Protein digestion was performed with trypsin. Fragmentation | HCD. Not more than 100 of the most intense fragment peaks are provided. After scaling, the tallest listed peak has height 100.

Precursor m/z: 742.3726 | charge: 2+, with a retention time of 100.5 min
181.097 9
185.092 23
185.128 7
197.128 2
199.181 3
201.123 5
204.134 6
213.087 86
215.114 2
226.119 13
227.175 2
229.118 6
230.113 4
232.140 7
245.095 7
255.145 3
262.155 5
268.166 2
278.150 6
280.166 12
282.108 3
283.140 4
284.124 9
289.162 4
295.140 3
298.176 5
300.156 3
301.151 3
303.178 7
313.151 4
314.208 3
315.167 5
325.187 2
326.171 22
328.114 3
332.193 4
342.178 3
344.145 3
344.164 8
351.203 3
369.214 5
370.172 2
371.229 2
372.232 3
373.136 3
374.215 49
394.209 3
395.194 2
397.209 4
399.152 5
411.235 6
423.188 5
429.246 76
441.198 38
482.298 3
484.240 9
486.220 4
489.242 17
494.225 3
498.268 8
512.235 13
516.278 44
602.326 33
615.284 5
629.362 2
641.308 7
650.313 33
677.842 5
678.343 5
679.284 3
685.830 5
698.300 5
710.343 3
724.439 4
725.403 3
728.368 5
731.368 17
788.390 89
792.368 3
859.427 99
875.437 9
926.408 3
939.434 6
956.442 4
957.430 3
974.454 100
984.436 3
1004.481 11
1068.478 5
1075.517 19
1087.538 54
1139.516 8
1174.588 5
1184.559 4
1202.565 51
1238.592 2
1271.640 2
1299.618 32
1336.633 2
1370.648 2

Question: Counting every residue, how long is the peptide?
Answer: Peptide length = 15 residues.

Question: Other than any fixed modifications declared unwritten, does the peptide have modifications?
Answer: Modifications to report: none.

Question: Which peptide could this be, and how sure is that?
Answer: IAPDLDAGELDAAGR (confidence 99%)

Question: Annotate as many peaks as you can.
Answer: 974.454: y10, 859.427: y9, 788.390: y8, 213.087: internal PD, 1087.538: y11, 1202.565: y12, 374.215: y4, 441.198: internal PDLD, 650.313: y13^2, 602.326: y6, 1299.618: y13, 185.092: internal PD-CO, 326.171: internal PDL, 489.242: y5, 731.368: y7, 512.235: internal PDLDA, 284.124: internal APD, 185.128: b2, 641.308: y13-H2O^2, 232.140: y2, 303.178: y3, 229.118: internal DL, 201.123: internal DL-CO, 678.343: b7-H2O, 369.214: a4, 685.830: y14^2, 1184.559: y12-H2O, 956.442: y10-H2O, 397.209: b4, 300.156: internal LDA, 373.136: internal DAGE, 957.430: y10-NH3, 344.145: internal DLD, 1370.648: y14, 215.114: y2-NH3
Another precursor seems to contribute: M[Oxidation]PVAEFLNM[Oxidation]ENR, charge 2, m/z 741.84; its peaks: 245.095: b2, 289.162: y2, 344.164: b3, 679.284: y5, 792.368: y6, 939.434: y7, 1068.478: y8, 1139.516: y9, 1238.592: y10